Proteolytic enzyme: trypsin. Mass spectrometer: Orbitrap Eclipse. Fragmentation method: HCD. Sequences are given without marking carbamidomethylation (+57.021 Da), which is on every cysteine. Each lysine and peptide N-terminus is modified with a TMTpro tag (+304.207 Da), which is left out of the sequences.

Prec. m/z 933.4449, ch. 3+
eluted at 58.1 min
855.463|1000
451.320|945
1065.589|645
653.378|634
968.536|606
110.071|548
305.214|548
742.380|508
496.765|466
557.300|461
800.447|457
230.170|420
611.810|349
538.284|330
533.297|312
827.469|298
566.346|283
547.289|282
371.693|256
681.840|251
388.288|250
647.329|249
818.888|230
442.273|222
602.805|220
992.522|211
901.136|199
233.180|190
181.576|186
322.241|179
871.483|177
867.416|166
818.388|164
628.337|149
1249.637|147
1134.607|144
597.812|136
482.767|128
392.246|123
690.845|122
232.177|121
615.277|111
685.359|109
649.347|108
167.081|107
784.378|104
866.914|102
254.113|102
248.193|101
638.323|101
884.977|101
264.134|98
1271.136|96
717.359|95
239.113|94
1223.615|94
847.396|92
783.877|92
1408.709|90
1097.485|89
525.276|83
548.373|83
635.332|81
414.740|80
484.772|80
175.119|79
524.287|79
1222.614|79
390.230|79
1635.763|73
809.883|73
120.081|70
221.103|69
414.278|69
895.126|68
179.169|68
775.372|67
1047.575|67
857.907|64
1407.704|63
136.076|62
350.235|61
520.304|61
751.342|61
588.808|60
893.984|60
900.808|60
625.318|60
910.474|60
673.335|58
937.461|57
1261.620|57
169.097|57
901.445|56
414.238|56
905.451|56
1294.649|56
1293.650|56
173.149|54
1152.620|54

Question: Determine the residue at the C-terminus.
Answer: It is lysine (K).

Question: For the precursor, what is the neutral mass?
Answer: 2797.313 Da, i.e. (m/z − 1.00728) × 3.

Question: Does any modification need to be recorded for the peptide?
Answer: Yes. To be listed: phosphorylation on S14.

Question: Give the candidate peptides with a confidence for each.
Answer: HDAGGIHTEASADS[Phospho]PPAFSDK
Assignment confidence: high, 98%

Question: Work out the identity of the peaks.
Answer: Imm-H (110.07), Imm-F (120.08), int. PA (169.10), int. HT-H2O (221.10), int. HT (239.11), tag ion (305.21), b(5)^2 (371.69), a(1) (414.28), b(1) (442.27), y(1) (451.32), y(6)^2 (484.77), b(7)^2 (496.77), y(7)-H2O^2 (524.29), y(7)^2 (533.30), b(8)-H2O^2 (538.28), b(8)^2 (547.29), b(2) (557.30), y(2) (566.35), b(9)-H2O^2 (602.81), b(9)^2 (611.81), int. PPAFSD (615.28), y(9)-H3PO4^2 (625.32), b(3) (628.34), b(10)-H2O^2 (638.32), b(10)^2 (647.33), y(3) (653.38), b(11)-H2O^2 (681.84), b(4) (685.36), b(11)^2 (690.85), b(12)-H2O^2 (717.36), b(5) (742.38), b(13)^2 (783.88), b(13)^2 M+1 (784.38), y(4) (800.45), b(14)-H3PO4^2 (818.39), b(14)-H3PO4^2 M+1 (818.89), a(6) (827.47), b(6) (855.46), b(15)-H3PO4^2 (866.91), b(15)-H3PO4^2 M+1 (867.42), y(5) (871.48), y(6) (968.54), b(7) (992.52), y(7)-H2O (1047.58), y(7) (1065.59), y(8)-H3PO4 (1134.61), b(9) (1222.61), b(9) M+1 (1223.62), y(9)-H3PO4 (1249.64), b(10) (1293.65), b(10) M+1 (1294.65), y(11)-H3PO4 (1407.70), y(11)-H3PO4 M+1 (1408.71), b(14)-H3PO4 (1635.76)

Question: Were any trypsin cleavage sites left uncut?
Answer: Count: 0.

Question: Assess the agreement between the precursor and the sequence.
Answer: The expected m/z is 933.4475, making the error -2.7 ppm.